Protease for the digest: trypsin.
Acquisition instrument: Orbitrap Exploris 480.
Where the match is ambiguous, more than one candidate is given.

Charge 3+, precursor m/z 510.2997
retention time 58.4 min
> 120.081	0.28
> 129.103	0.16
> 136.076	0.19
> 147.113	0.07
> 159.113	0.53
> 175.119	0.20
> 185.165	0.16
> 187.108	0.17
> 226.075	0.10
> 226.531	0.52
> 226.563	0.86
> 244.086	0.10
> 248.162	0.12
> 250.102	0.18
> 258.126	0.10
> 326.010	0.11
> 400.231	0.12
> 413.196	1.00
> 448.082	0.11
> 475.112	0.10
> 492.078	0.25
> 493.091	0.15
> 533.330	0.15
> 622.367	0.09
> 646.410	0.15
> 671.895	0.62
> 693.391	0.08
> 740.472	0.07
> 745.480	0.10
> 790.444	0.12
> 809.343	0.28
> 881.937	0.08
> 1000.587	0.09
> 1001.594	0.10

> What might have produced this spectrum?
SVVSRPIPLEYLR
Conf.: 99%

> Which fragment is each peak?
y1 +R (175.119), y5 (693.391), y6 +P (790.444), y8 +PI (1000.587), y10++ +SR (622.367), y11++ +V (671.895), b2 +SV (187.108), a2 (159.113), imm(Y) (136.076), y8 iso1 (1001.594)

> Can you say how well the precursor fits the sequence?
The error is 0.0 ppm relative to the theoretical m/z of 510.2997.

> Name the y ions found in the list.
y1, y5, y6, y8, y10 and y11.

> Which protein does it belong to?
Dbl homology domain-containing protein (DAEQUDRAFT_808316, A0A165TMX9, Daedalea quercina), residues 478 to 490 (not unique: other genes encoding it, 1).